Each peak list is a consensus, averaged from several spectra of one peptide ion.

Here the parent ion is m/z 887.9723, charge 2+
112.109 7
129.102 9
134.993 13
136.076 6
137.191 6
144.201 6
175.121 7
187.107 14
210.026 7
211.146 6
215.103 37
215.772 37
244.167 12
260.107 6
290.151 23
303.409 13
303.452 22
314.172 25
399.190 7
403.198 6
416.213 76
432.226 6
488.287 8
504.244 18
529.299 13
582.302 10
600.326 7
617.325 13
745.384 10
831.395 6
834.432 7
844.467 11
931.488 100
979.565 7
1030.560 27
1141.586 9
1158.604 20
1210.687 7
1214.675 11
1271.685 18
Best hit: DVVW(+3.99)LQVPFSALPGDK, probability 99%
Molecular formula: C83H127N19O24
Monoisotopic mass: 1773.9301 Da
Protein: Glycine betaine/proline betaine-binding periplasmic protein (proX, P0AFM2)
Location: 223-238
Taxon: Escherichia coli
Order not fixed by the main ion series: D1-V2, F9-S10, P13-K16
Annotation:
416.213 → y4
529.299 → y5
600.326 → y6
834.432 → y8
931.488 → y9
1030.560 → y10
1158.604 → y11
1271.685 → y12
215.103 → b2
314.172 → b3
504.244 → b4
617.325 → b5
745.384 → b6
844.467 → b7
129.102 → y1-H2O
399.190 → y4-NH3
1141.586 → y11-NH3
187.107 → a2
211.146 → int. LP
290.151 → int. VW(+3.99)
403.198 → int. PFSA
432.226 → int. W(+3.99)LQ

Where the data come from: The sample under study is from Escherichia coli. Precursor fragmentation: HCD.